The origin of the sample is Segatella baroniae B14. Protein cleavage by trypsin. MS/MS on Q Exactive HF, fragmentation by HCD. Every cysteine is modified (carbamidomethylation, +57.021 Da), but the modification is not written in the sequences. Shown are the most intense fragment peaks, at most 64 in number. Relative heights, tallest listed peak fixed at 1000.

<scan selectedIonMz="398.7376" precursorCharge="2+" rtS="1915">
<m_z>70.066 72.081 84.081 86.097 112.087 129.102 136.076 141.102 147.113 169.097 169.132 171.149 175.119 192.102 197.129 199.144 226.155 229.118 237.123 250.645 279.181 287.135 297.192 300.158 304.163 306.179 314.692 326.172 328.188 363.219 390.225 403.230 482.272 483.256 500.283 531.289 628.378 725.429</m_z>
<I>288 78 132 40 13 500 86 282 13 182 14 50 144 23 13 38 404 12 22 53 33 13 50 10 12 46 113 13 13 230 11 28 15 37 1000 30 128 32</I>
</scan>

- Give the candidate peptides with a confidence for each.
  APKPVER (secure)

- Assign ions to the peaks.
  70.066 imm. P | 72.081 imm. V | 84.081 imm. K-NH3 | 112.087 imm. R-NH3 | 141.102 a2 | 169.097 b2 | 169.132 internal PV-CO | 175.119 y1 | 197.129 internal PV | 226.155 internal PK | 229.118 internal VE | 250.645 y4++ | 279.181 b3-H2O | 287.135 y2-NH3 | 297.192 b3 | 304.163 y2 | 306.179 y5-NH3++ | 314.692 y5++ | 326.172 internal PVE | 363.219 y6++ | 390.225 precursor-NH3++ | 403.230 y3 | 482.272 y4-H2O | 483.256 y4-NH3 | 500.283 y4 | 628.378 y5 | 725.429 y6

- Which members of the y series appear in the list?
  y1, y2, y3, y4, y5 and y6.

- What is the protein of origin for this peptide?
  Major outer membrane protein OmpA (PBR_1963, D8DWD3), residues 240 to 246.

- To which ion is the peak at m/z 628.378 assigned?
  The signal at m/z 628.378 is annotated y5: the last 5 residues (KPVER), charge 1+.